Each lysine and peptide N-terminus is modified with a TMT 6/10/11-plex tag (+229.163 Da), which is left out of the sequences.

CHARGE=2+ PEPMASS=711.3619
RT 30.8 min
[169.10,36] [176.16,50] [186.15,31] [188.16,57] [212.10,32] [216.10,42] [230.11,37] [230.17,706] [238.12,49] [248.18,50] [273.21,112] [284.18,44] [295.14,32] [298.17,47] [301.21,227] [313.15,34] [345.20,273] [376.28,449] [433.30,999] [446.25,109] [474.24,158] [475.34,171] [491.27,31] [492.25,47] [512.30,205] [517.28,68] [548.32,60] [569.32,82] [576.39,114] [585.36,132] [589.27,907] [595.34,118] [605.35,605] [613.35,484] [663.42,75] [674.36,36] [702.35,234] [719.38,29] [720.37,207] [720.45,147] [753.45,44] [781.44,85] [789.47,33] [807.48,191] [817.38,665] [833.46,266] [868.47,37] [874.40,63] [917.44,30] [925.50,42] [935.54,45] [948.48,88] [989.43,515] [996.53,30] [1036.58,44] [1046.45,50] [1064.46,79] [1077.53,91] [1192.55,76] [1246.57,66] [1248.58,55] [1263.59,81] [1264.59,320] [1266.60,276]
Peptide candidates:
1) DEDIDGDGK (prob. 50%)
2) DEDLDGDGK (prob. 50%)
The sequence fits with Ile and with Leu.
Peak annotations for the first candidate: y1 at 376.28; y2 at 433.30; y3 at 548.32; y4 at 605.35; y5 at 720.37; y6 at 833.46; y7 at 948.48; y8 at 1077.53; b1 at 345.20; b2 at 474.24; b3 at 589.27; b4 at 702.35; b5 at 817.38; b6 at 874.40; b7 at 989.43; b8 at 1046.45; a2 at 446.25; a4 at 674.36; tag ion at 230.17

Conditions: Sampled organism(s): Drosophila melanogaster. The sample: run type: fraction series; strain: w1118; material: thorax (skeletal muscle), male; mixed conditions: age 1 week and 8 weeks; fraction: 11. Proteins were proteolysed with trypsin. Instrument: Orbitrap Fusion, HCD.